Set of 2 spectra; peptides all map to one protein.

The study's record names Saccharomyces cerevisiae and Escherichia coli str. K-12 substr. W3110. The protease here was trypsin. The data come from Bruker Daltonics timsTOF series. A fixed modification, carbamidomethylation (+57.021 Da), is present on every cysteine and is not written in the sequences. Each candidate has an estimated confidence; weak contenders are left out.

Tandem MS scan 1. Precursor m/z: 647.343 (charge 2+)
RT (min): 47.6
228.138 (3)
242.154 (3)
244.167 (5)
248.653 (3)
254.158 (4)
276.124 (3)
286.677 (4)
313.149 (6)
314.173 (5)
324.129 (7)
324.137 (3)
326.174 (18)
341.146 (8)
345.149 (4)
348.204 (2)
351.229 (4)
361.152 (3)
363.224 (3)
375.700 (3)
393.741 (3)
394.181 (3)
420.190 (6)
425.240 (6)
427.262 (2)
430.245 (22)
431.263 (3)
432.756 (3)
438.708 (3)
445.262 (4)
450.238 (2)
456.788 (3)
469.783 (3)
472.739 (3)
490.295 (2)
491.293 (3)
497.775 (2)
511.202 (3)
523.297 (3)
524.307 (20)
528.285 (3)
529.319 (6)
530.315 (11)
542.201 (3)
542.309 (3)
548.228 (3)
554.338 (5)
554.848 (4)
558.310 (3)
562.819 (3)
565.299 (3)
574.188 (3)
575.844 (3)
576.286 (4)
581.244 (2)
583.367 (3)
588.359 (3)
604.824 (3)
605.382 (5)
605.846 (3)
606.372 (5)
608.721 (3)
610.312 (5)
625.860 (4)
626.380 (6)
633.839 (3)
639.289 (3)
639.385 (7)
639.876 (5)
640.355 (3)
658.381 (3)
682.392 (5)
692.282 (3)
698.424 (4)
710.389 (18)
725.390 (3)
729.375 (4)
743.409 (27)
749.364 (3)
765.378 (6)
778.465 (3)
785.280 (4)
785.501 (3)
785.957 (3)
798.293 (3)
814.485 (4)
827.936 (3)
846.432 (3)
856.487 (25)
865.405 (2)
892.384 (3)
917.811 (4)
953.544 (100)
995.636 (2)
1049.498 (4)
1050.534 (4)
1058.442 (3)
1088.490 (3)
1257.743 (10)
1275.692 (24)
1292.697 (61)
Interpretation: [Gln->pyro-Glu]-QAGTPIDVVWPK, probability 99%
Fragment matches: 244.167 [y2], 313.149 [a4], 314.173 [int(DVV)], 326.174 [int(PID)], 341.146 [b4], 420.190 [b5-H2O], 425.240 [int(PIDV)], 430.245 [y3], 524.307 [int(PIDVV)], 529.319 [y4], 710.389 [int(PIDVVW)], 725.390 [y6-H2O], 743.409 [y6], 765.378 [b8], 846.432 [b9-H2O], 856.487 [y7], 953.544 [y8], 1050.534 [b10]

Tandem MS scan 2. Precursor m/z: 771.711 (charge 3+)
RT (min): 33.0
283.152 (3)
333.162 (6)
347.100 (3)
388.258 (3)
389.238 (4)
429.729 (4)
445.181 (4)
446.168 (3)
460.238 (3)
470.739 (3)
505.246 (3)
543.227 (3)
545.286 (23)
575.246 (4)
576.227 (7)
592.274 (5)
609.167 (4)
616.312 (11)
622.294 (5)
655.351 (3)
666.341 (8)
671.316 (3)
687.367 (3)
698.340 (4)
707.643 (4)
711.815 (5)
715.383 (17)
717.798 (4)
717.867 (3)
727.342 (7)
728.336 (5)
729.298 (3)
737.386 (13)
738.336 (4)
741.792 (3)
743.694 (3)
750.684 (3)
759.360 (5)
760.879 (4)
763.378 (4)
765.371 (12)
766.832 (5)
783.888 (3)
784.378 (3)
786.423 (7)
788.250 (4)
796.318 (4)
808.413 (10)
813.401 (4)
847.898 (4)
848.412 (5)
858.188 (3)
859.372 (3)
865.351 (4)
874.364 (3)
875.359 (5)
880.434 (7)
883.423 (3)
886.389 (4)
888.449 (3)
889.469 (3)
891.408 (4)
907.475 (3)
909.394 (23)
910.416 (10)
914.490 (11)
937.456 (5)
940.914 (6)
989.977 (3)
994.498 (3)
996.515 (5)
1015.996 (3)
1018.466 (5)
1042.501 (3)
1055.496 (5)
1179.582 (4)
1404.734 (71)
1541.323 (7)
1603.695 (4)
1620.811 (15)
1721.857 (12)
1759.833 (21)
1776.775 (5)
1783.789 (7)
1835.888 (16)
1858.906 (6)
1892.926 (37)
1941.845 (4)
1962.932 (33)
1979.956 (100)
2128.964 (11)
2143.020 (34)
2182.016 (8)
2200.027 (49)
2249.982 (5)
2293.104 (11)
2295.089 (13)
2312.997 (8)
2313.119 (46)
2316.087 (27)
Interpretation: LGYSGNTTDPKEIEAAYNELK, probability 99%
Fragment matches: 389.238 [y3], 460.238 [y8-H2O++], 575.246 [b6-NH3], 592.274 [b6], 666.341 [y5], 737.386 [y6], 808.413 [y7], 909.394 [b9], 937.456 [y8], 1018.466 [b19-H2O++], 1179.582 [y10], 1404.734 [y12], 1620.811 [y14], 1721.857 [y15], 1835.888 [y16], 1892.926 [y17], 1962.932 [y18-NH3], 1979.956 [y18], 2143.020 [y19], 2182.016 [y20-H2O], 2200.027 [y20], 2313.119 [precursor]

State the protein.
Spermidine/putrescine-binding periplasmic protein (potD, P0AFK9, Escherichia coli).

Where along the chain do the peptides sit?
LGYSGNTTDPKEIEAAYNELK (180-200), QAGTPIDVVWPK (238-249).

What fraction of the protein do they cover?
In residues: 33 of 348, or 9%.